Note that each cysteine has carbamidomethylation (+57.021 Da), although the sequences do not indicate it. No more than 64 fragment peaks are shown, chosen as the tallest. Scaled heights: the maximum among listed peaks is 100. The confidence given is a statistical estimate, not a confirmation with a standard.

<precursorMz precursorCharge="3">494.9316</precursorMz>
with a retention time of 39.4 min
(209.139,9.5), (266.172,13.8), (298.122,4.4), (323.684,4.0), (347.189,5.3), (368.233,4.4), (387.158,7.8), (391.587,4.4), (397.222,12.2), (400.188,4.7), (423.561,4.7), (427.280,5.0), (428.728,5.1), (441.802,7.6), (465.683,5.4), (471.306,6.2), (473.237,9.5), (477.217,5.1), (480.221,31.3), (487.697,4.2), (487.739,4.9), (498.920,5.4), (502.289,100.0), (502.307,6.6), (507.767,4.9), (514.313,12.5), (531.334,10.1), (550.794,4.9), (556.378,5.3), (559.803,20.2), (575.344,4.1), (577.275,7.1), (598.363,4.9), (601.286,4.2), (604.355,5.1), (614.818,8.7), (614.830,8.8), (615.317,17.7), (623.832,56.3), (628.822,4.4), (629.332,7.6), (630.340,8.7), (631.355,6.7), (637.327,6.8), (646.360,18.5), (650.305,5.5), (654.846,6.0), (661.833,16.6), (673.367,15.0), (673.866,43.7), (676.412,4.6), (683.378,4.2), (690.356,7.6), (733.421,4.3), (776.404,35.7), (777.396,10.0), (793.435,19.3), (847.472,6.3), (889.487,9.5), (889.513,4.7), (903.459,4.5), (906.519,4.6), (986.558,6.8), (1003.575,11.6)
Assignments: 531.334 = y4, 266.172 = y4++, 646.360 = y5 +D, 323.684 = y5++, 793.435 = y6 +F, 397.222 = y6++, 906.519 = y7 +I, 1003.575 = y8 +P, 502.289 = y8++, 559.803 = y9++ +D, 623.832 = y10++ +Q, 673.367 = y11++ +V, 480.221 = b4, 577.275 = b5 +P, 690.356 = b6 +I, 654.846 = b11++, 427.280 = y3-NH3, 514.313 = y4-NH3, 629.332 = y5-NH3, 776.404 = y6-NH3, 889.487 = y7-NH3, 550.794 = y9-H2O++, 614.830 = y10-H2O++, 615.317 = y10-NH3++, 209.139 = a2, 473.237 = internal DPIF
Possible sequences:
* HVQDPIFDSLRR | 99%
PTMs: none; Precursor mass error: -0.6 ppm; Share of listed intensity explained: 64%; Bond coverage: 9 of 11; Measured neutral mass: 1481.773 Da; Residues the ladder does not order: S9-R11

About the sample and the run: The biological source of the sample is Adineta vaga. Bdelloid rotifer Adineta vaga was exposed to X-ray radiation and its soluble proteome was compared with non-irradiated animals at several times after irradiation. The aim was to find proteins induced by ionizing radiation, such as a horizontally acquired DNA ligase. Experimental condition: material: whole animal soluble protein extract. The peptides come from proteins digested with trypsin. The spectra were recorded on timsTOF Pro.